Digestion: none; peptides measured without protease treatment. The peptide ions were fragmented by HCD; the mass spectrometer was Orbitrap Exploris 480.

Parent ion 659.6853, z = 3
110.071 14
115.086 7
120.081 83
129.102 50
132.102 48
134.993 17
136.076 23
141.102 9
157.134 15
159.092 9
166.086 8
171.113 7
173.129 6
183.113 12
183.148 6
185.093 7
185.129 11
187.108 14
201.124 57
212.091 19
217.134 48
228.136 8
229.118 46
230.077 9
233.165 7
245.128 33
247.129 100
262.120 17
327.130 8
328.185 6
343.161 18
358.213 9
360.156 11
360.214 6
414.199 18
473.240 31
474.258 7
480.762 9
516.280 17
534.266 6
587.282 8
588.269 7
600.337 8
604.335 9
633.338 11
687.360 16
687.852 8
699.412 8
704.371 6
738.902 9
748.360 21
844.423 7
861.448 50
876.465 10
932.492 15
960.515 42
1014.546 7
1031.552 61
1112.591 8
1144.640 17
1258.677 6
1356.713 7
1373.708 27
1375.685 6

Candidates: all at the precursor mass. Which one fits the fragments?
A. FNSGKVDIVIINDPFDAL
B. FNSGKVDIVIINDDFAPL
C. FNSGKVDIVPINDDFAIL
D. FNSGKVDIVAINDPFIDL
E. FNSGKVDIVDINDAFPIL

It's D: FNSGKVDIVAINDPFIDL.

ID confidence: secure
Explained peaks: immonium F at 120.081, y1 at 132.102, int(AI-CO) at 157.134, int(VA) at 171.113, int(AI) at 185.129, int(PF-CO) at 217.134, int(IN) at 228.136, y2-H2O at 229.118, int(ND) at 230.077, int(PF) at 245.128, y2 at 247.129, b2 at 262.120, int(NDP) at 327.130, int(VDI) at 328.185, int(IND) at 343.161, int(PFI) at 358.213, int(DPF) at 360.156, y3 at 360.214, int(AIND) at 414.199, int(DPFI) at 473.240, b9++ at 480.762, b10++ at 516.280, b5 at 534.266, y5 at 604.335, b6 at 633.338, b13++ at 687.360, b7 at 748.360, b8-NH3 at 844.423, b8 at 861.448, b9 at 960.515, b10 at 1031.552, b11 at 1144.640, b12 at 1258.677, b13 at 1373.708